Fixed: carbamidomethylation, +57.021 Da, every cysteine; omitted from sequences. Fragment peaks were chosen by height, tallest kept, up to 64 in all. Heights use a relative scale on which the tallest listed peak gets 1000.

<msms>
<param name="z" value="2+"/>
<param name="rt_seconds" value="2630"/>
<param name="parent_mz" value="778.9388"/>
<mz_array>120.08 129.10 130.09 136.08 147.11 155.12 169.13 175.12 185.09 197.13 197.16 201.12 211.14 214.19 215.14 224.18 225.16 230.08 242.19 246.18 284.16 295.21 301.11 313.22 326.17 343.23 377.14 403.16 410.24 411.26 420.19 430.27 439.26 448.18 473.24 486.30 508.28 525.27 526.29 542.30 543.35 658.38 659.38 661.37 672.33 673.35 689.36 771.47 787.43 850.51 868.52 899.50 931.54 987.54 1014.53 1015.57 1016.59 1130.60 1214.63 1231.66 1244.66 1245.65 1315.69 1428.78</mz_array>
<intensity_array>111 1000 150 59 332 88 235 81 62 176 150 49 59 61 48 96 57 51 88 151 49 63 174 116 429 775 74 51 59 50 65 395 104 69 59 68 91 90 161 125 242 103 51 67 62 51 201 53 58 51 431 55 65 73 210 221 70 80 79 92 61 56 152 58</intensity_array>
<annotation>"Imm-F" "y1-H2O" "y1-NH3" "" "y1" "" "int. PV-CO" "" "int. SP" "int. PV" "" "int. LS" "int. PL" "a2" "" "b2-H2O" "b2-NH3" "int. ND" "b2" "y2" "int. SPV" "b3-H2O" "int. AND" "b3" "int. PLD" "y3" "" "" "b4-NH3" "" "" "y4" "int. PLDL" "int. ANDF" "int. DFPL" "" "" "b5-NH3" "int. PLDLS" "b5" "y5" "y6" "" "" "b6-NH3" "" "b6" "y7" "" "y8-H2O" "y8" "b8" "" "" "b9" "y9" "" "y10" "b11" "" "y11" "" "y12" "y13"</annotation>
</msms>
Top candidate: KLANDFPLDLSPVK
ID confidence: almost certain
Mods: none | Formula: C72H117N17O21 | Monoisotopic mass: 1555.8610 Da | Precursor error: +1.3 ppm | Share of listed intensity explained: 84% | Cleavages seen: 13 of 13 | Neutral mass: 1555.863 Da | Order not fixed by the main ion series: none

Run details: Conditions of this sample: run type: standard. Fragmentation = HCD. Origin: chemical peptide synthesis.